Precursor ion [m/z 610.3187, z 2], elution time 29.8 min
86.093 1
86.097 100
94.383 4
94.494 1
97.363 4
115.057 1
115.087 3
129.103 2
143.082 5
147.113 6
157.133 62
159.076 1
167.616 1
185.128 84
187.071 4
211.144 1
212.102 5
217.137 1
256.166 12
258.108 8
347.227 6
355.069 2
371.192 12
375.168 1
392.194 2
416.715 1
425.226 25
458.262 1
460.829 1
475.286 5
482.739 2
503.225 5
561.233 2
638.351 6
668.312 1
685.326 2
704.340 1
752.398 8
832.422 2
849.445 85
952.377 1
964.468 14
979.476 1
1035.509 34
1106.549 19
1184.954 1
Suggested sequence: IAADPNYQSLK
P(correct): 0.99
PTMs: none; Formula: C54H86N14O18; Calculated monoisotopic mass: 1218.6245 Da; Matched intensity: 95%; Bond coverage: 9 of 10; Source protein: DUF485 domain-containing protein (Pden_4212, A1B9T2); Organism: Paracoccus denitrificans; Residues the ladder does not order: S9-L10
Ion assignments: imm L/I (86.097), AA-CO internal (115.087), y1-H2O (129.103), AA internal (143.082), y1 (147.113), a2 (157.133), AD-CO internal (159.076), b2 (185.128), AD internal (187.071), PN internal (212.102), b3 (256.166), AAD internal (258.108), y3 (347.227), b4 (371.192), PNY internal (375.168), y7-NH3++ (416.715), y7++ (425.226), y4-NH3 (458.262), y4 (475.286), y8++ (482.739), PNYQ internal (503.225), y5 (638.351), y6 (752.398), y7-NH3 (832.422), y7 (849.445), y8 (964.468), y9 (1035.509), y10 (1106.549)

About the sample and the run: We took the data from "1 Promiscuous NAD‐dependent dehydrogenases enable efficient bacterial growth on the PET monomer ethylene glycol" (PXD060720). Origin (species): Paracoccus denitrificans SD1. Proteins were subjected to digestion with trypsin. The peptide ions were fragmented by HCD; the mass spectrometer was Orbitrap Exploris 480.